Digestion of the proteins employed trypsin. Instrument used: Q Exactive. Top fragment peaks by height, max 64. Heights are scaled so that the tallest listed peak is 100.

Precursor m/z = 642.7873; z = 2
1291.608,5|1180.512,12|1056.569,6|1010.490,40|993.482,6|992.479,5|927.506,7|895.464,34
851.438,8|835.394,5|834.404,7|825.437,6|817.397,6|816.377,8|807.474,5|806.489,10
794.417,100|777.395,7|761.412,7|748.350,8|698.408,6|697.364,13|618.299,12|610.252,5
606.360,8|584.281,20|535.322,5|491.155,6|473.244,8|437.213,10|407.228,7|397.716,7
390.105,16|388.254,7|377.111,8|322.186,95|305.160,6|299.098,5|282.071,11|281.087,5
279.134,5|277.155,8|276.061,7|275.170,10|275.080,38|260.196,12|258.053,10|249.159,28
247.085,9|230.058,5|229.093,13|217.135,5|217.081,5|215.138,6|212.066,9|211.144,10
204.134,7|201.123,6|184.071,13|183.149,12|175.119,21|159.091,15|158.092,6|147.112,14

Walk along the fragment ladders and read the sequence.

Precursor (2+) at m/z 642.7873: neutral mass 1283.560 Da.

Here is the y series, read from the C-terminus and starting from water plus a proton (19.018):
y1 175.119: +156.101 = R
y2 322.186: +147.067 = F
y3 437.213: +115.027 = D
y4 584.281: +147.068 = F
y5 697.364: +113.083 = L/I
y6 794.417: +97.053 = P
y7 895.464: +101.047 = T
y8 1010.490: +115.026 = D
Between the last y ion and the whole peptide (MH+): 274.08 = possibly C(+57.02) + N

Reading the b ions from the N-terminus, with a proton (1.007) as the start:
b2 275.080: +274.073 = possibly C(+57.02) + N
b3 390.105: +115.025 = D
b4 491.155: +101.050 = T

From these steps alone: (274.073 Da)DTPLFDFR. Read L as L or I.

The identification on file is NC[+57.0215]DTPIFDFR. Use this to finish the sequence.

274.073: NC[+57.0215], 274.074 by calculation
Peptide mass: 1283.560 Da (calculated).

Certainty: firm
Annotation: {"158.092": "y1-NH3", "175.119": "y1", "183.149": "internal PI-CO", "211.144": "internal PI", "217.081": "internal DT", "247.085": "a2", "258.053": "b2-NH3", "275.080": "b2", "305.160": "y2-NH3", "322.186": "y2", "377.111": "internal C[+57.0215]DT", "390.105": "b3", "397.716": "y6(2+)", "437.213": "y3", "491.155": "b4", "584.281": "y4", "697.364": "y5", "777.395": "y6-NH3", "794.417": "y6", "895.464": "y7", "992.479": "y8-H2O", "993.482": "y8-H2O M+1", "1010.490": "y8"}